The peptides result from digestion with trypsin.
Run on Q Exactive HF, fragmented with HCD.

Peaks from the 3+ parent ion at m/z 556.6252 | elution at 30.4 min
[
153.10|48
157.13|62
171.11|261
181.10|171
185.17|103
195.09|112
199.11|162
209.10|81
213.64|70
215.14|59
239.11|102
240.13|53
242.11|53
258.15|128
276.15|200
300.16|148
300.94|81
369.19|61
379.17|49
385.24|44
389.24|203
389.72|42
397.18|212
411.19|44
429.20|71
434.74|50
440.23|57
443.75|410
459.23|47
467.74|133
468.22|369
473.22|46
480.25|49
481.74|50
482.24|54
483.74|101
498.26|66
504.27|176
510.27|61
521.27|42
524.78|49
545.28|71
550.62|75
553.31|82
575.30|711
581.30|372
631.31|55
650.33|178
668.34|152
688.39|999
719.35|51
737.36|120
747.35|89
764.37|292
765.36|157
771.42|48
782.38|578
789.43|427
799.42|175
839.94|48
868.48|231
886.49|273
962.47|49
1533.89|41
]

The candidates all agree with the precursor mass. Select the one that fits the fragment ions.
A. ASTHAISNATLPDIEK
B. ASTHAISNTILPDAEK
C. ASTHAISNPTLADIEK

C fits best. Totals of matched b and y ions: 10 for A, 8 for B and 13 for C.

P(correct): 99%
Labelled peaks:
171.11: PT-28 internal
181.10: PT-18 internal
199.11: PT internal
209.10: HA internal
215.14: TL internal
239.11: TH internal
242.11: b3-18
258.15: y2-18
276.15: y2
300.16: LAD internal
369.19: a4
379.17: b4-18
389.24: y3
397.18: b4
429.20: ADIE internal
434.74: y8-18^2
440.23: a5
443.75: y8^2
468.22: b5
481.74: b10-18^2
482.24: b10-18^2 iso1
498.26: PTLAD internal
504.27: y4
550.62: precursor-18^3
553.31: a6
575.30: y5
581.30: b6
631.31: b13-18^2
650.33: b7-18
668.34: b7
688.39: y6
764.37: b8-18
771.42: y7-18
782.38: b8
789.43: y7
868.48: y8-18
886.49: y8
962.47: b10-18